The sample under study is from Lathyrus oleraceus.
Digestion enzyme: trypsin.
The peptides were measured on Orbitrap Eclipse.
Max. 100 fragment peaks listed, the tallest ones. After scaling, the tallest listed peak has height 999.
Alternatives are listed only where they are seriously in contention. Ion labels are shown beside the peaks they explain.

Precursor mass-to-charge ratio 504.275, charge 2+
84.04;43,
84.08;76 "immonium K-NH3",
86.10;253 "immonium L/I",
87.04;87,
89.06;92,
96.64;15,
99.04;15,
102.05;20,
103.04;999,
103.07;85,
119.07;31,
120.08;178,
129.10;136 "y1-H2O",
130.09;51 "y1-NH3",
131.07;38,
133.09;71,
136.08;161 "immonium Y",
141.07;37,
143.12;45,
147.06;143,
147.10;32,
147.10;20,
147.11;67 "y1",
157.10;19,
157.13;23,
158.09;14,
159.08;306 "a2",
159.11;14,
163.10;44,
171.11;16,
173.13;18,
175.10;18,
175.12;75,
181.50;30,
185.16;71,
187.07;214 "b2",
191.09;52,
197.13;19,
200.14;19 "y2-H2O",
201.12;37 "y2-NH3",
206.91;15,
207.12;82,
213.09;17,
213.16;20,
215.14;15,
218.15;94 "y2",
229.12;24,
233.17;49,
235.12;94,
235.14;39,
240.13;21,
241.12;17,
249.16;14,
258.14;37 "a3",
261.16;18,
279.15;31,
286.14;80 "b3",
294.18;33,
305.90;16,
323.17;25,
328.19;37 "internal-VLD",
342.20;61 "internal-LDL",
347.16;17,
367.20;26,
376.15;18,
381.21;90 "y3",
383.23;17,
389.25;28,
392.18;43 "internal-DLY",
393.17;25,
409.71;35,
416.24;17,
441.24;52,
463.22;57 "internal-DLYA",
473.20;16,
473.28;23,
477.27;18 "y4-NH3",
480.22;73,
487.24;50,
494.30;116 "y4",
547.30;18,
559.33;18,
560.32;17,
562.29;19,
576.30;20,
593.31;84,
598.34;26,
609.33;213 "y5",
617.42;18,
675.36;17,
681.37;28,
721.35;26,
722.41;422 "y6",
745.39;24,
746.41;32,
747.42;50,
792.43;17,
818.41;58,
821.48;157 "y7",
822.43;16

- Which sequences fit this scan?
  DAVLDLYAK, probability 99%

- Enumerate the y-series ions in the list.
  y1, y2, y3, y4, y5, y6 and y7.